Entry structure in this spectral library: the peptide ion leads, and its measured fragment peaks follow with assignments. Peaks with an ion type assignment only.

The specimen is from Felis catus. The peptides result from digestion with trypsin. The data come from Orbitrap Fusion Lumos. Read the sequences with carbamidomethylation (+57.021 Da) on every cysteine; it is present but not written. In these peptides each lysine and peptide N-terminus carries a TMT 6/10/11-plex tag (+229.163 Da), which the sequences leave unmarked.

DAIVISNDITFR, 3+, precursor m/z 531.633
120.080 15 <Imm-F>;
175.119 9 <y1>;
230.170 41 <tag ion>;
416.234 23 <b2>;
423.234 12 <y3>;
501.323 12 <a3>;
529.318 100 <b3>;
536.319 17 <y4>;
600.390 7 <a4>;
628.386 48 <b4>;
651.348 9 <y5>;
741.463 7 <b5>;
765.388 10 <y6>;
852.419 28 <y7>;
965.501 10 <y8>
ID confidence: secure, 99%

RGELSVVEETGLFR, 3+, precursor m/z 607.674
120.080 25 <Imm-F>;
158.092 9 <y1-NH3>;
175.118 37 <y1>;
201.123 11 <LS internal>;
230.170 30 <tag ion>;
286.671 31 <b3^2+>;
305.162 14 <y2-NH3>;
343.214 12 <b4^2+>;
377.724 22 <b5-H2O^2+>;
386.729 58 <b5^2+>;
436.263 40 <b6^2+>;
485.797 35 <b7^2+>;
492.292 15 <y4>;
550.319 44 <b8^2+>;
593.340 43 <y5>;
601.669 37 <prec-H2O^3+>;
614.838 26 <b9^2+>;
684.865 14 <b11-H2O^2+>;
685.355 12 <b11-NH3^2+>;
693.875 18 <b11^2+>;
722.381 60 <y6>;
744.459 11 <a5>;
750.414 10 <b12^2+>;
755.429 14 <b5-NH3>;
772.450 22 <b5>;
843.523 36 <a6>;
851.425 100 <y7>;
871.519 40 <b6>;
950.493 61 <y8>;
1049.565 13 <y9>;
1136.599 21 <y10>
ID confidence: secure, 99%

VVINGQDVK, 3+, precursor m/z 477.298
230.170 95 <tag ion>;
301.244 8 <a1>;
329.238 17 <b1>;
376.275 100 <y1>;
428.306 29 <b2>;
475.344 17 <y2>;
541.388 15 <b3>;
590.369 22 <y3>;
655.435 8 <b4>;
712.456 7 <b5>
ID confidence: secure, 99%

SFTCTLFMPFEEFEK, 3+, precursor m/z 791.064
104.053 10 <Imm-M>;
120.081 63 <Imm-F>;
217.133 35 <PF-CO internal>;
230.170 28 <tag ion>;
245.129 25 <PF internal>;
249.123 5 <FT internal>;
277.119 11 <FE internal>;
317.202 7 <b1>;
374.172 25 <PFE internal>;
376.167 3 <FMP internal>;
376.276 51 <y1>;
406.163 3 <FEE internal>;
436.276 4 <a2>;
464.271 14 <b2>;
487.304 4 <y2-H2O>;
503.214 13 <PFEE internal>;
505.319 39 <y2>;
565.319 13 <b3>;
577.801 6 <y7^2+>;
650.282 3 <PFEEF internal>;
652.387 52 <y3>;
725.349 26 <b4>;
763.421 9 <y4-H2O>;
781.430 38 <y4>;
798.401 14 <a5>;
808.387 37 <b5-H2O>;
826.397 84 <b5>;
892.463 11 <y5-H2O>;
910.472 39 <y5>;
921.471 17 <b6-H2O>;
939.481 100 <b6>;
1057.541 20 <y6>;
1058.551 24 <a7>;
1086.548 67 <b7>;
1136.581 6 <y7-H2O>;
1154.593 73 <y7>;
1189.589 5 <a8>;
1217.589 17 <b8>;
1285.638 6 <y8>
ID confidence: secure, 99%

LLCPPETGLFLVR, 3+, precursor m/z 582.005
102.055 4 <Imm-E>;
120.080 13 <Imm-F>;
133.043 18 <Imm-C(cam)>;
175.119 11 <y1>;
195.113 5 <PP internal>;
227.103 6 <PE internal>;
230.170 20 <tag ion>;
274.187 6 <y2>;
315.259 9 <a1>;
324.155 10 <PPE internal>;
343.254 28 <b1>;
387.271 5 <y3>;
428.343 4 <a2>;
456.338 53 <b2>;
507.294 5 <y9-H2O^2+>;
516.297 6 <y9^2+>;
517.310 3 <y4-NH3>;
534.339 17 <y4>;
555.819 4 <y10-H2O^2+>;
564.824 21 <y10^2+>;
588.374 28 <a3>;
616.369 100 <b3>;
647.423 10 <y5>;
704.444 24 <y6>;
805.493 50 <y7>;
916.524 17 <y8-H2O>;
934.534 21 <y8>;
939.518 6 <b6>;
1013.576 11 <y9-H2O>;
1031.587 36 <y9>;
1097.585 3 <b8>
ID confidence: secure, 99%